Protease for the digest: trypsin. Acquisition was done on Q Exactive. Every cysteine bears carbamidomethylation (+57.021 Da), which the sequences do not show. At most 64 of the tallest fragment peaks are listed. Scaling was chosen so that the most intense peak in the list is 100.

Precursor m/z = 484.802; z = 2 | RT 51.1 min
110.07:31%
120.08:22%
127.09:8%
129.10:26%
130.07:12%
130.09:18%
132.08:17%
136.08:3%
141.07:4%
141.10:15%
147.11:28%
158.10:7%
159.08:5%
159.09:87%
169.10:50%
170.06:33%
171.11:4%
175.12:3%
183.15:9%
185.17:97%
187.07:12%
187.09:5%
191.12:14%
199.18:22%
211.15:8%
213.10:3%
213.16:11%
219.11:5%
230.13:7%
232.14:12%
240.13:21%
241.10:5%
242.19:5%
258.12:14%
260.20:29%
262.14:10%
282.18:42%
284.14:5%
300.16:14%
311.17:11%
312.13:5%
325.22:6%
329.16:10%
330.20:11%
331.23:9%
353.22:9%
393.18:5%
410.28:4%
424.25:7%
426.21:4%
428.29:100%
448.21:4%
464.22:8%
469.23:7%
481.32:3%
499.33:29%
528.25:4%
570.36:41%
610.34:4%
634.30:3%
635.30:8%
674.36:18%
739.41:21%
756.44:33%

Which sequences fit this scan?
LVWAAPALK, firm, 99%

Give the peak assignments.
mz,ion
147.11,y1
260.20,y2
331.23,y3
428.29,y4
499.33,y5
570.36,y6
756.44,y7
213.16,b2
129.10,y1-18
130.09,y1-17
242.19,y2-18
410.28,y4-18
739.41,y7-17
185.17,a2
141.10,internal AP-28
169.10,internal AP
230.13,internal WA-28
240.13,internal AAP
258.12,internal WA
282.18,internal PAL
311.17,internal AAPA
329.16,internal WAA
353.22,internal APAL
426.21,internal WAAP
159.09,imm(W)